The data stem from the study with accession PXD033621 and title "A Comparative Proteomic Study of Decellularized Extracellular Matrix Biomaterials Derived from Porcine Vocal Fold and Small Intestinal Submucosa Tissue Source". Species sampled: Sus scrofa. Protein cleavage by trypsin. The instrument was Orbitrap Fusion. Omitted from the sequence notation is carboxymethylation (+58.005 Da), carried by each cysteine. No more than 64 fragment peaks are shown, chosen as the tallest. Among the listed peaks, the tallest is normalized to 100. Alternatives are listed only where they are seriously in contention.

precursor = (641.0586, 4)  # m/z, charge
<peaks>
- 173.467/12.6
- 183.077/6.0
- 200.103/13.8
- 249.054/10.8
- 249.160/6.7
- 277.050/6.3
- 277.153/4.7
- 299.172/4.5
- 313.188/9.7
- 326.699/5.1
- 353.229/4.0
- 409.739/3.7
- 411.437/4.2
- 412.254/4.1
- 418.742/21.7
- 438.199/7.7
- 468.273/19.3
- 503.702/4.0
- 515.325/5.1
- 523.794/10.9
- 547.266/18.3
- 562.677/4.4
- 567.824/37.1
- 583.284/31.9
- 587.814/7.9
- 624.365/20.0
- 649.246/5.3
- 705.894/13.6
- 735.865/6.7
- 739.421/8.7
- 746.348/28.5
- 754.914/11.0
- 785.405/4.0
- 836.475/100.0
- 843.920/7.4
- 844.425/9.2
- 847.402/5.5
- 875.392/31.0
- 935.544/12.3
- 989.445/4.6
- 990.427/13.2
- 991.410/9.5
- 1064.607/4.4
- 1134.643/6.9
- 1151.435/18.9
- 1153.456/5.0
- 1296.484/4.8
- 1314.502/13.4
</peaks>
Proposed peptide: RPVDDYEN[+0.9840]CYLAQVPSHAVVAR 0.99
Modified residues: deamidation on N8; Cleavages seen: 13 of 21; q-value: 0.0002; Measured neutral mass: 2560.205 Da
Matched peaks:
- y5, 515.33
- y6++, 326.70
- y7, 739.42
- y8, 836.48
- y8++, 418.74
- y9, 935.54
- y9++, 468.27
- y11, 1134.64
- y11++, 567.82
- y12++, 624.37
- y13++, 705.89
- y15++, 843.92
- b3, 353.23
- b5, 583.28
- b6, 746.35
- b7, 875.39
- b7++, 438.20
- b8, 990.43
- b9, 1151.44
- b10, 1314.50
- y8-H2O++, 409.74
- y10-NH3++, 523.79
- b10-H2O, 1296.48
- b10-NH3++, 649.25
- a7, 847.40
- int. AQ, 200.10
- int. N[+0.9840]C-CO, 249.05
- int. YL-CO, 249.16
- int. N[+0.9840]C, 277.05
- int. YL, 277.15
- int. AQV, 299.17
- int. LAQ, 313.19
- int. LAQV, 412.25
- y15++ isotope, 844.43